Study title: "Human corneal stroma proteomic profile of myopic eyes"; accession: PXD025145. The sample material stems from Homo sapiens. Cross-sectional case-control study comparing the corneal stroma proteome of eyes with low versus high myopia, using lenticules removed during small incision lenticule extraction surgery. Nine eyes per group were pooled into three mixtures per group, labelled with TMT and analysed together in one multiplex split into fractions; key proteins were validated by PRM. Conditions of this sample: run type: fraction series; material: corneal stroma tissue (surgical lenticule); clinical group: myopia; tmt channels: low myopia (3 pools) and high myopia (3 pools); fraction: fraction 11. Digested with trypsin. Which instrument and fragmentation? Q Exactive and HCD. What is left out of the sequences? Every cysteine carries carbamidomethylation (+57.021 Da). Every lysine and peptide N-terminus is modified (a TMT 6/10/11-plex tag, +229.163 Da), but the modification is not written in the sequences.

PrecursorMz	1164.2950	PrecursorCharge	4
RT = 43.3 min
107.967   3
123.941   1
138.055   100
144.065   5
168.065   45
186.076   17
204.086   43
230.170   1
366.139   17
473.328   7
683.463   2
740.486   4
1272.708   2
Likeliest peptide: unknown
Precursor neutral mass: 4653.151 Da